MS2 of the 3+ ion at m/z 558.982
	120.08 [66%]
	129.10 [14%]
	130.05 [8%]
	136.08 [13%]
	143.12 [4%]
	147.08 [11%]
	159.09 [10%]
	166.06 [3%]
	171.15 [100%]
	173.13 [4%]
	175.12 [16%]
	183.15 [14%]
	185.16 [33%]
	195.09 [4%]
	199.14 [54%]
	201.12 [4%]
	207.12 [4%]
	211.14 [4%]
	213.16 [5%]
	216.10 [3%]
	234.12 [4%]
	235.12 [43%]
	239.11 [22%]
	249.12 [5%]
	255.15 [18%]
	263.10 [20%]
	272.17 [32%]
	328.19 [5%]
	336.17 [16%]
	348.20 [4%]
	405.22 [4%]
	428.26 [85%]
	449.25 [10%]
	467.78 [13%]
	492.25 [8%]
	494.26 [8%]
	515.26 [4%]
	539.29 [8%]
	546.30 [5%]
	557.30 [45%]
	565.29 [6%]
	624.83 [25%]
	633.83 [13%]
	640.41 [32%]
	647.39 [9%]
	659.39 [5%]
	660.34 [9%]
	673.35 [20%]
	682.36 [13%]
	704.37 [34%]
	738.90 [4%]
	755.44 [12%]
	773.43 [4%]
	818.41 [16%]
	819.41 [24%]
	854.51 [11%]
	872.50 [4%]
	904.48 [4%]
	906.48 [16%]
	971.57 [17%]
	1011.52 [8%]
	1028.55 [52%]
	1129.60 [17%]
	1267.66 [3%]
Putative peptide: VVLPHTPLNFEGVPR (0.99)
Molecular formula: C78H123N21O20
Share of listed intensity explained: 75%
Bond coverage: 11 of 14
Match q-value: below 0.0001
Taxon: Paracoccus denitrificans
Precursor neutral mass: 1673.924 Da
Explained peaks:
- y1, 175.12
- y2, 272.17
- y4, 428.26
- y5, 557.30
- y6, 704.37
- y7, 818.41
- y9, 1028.55
- y10, 1129.60
- y11++, 633.83
- y12++, 682.36
- y13++, 738.90
- b2, 199.14
- b6, 647.39
- b9, 971.57
- y2-NH3, 255.15
- y5-H2O, 539.29
- y9-NH3, 1011.52
- y11-H2O++, 624.83
- y12-H2O++, 673.35
- a2, 171.15
- int LP-CO, 183.15
- int VL-CO, 185.16
- int PH-CO, 207.12
- int LP, 211.14
- int VL, 213.16
- int PH, 235.12
- int HT, 239.11
- int PHT, 336.17
- int LPH, 348.20
- int LPHT, 449.25
- int PHTPL, 546.30
- int PHTPLN, 660.34
- F immonium, 120.08

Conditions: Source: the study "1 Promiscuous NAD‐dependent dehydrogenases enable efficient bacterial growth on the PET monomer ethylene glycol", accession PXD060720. Material from Paracoccus denitrificans SD1 was analysed. Conditions of this sample: material: cells. Proteolysis was carried out with trypsin. MS2 spectra: HCD, acquired on Orbitrap Exploris 480.